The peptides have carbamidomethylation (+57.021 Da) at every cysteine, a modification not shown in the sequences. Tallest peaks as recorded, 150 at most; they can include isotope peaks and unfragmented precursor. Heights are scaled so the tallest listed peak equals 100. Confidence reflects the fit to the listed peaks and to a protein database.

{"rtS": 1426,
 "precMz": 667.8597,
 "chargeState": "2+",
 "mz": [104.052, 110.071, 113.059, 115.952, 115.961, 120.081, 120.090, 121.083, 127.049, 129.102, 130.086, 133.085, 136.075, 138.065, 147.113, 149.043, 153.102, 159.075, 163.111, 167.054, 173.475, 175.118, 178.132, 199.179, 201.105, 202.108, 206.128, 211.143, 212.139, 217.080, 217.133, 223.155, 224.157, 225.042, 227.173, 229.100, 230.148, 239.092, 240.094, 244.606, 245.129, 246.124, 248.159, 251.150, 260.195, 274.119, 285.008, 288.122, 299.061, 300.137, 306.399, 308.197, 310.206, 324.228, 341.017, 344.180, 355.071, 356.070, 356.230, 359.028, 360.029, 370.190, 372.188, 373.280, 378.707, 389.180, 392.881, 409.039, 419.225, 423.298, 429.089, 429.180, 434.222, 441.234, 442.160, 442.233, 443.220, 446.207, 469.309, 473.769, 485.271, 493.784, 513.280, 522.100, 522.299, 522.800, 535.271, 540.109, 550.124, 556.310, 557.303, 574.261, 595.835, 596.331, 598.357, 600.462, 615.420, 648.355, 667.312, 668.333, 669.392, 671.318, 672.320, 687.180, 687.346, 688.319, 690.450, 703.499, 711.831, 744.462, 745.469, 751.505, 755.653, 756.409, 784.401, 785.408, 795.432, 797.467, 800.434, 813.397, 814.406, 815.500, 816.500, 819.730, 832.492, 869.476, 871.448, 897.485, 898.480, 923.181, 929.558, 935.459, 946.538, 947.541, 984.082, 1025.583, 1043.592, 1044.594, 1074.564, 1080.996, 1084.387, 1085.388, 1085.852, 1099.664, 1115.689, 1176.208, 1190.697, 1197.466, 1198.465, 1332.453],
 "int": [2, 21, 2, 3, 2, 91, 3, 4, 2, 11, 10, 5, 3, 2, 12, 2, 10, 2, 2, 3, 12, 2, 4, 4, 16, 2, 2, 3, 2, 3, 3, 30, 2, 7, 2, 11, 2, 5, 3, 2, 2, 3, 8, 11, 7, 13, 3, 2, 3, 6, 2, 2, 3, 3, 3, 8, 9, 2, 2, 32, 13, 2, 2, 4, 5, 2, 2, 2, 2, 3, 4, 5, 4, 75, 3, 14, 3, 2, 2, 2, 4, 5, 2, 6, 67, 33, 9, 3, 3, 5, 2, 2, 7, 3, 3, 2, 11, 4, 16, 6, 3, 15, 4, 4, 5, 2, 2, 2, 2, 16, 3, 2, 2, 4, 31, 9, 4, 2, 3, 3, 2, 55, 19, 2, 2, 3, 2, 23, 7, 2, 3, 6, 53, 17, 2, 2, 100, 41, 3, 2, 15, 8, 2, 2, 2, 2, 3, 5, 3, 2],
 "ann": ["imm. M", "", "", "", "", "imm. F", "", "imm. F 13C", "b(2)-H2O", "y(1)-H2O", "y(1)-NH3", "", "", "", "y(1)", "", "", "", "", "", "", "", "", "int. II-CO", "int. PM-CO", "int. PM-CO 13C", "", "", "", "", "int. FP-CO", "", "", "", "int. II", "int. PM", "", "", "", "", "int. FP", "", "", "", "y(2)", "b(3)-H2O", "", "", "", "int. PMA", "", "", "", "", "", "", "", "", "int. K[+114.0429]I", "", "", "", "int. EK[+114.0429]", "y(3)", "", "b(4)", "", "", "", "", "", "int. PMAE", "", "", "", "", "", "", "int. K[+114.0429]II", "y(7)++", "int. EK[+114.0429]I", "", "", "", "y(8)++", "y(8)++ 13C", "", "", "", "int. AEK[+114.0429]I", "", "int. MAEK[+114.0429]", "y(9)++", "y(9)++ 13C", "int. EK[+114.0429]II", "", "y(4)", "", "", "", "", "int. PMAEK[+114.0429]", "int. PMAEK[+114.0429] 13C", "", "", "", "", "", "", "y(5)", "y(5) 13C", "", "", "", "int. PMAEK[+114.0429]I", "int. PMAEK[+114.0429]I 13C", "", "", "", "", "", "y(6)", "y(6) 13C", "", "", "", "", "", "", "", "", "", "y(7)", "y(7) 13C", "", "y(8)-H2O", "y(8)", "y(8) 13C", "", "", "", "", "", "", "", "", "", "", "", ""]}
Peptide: GSFPMAEK[+114.0429]IIK (0.99)
Molecular formula: C60H99N15O17S
Monoisotopic mass: 1333.7064 Da
Precursor mass error: -1.2 ppm
Explained intensity: 56%
Bond coverage: 9 of 10
From protein: Cytochrome P450 2C29 (Cyp2c29, Q64458)
Species: Mus musculus
Neutral mass: 1333.705 Da
Order not shown by the fragments: G1-S2

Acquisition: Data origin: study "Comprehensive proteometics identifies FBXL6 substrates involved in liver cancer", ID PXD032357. The sample under study is from Mus musculus. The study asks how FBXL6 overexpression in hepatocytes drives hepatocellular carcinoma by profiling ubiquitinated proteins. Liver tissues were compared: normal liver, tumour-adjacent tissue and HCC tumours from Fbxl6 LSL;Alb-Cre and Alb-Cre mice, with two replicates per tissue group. Conditions of this sample: material: liver tissue; health: normal tissue. Protease used: trypsin. How were the spectra acquired? On Orbitrap Fusion, using HCD.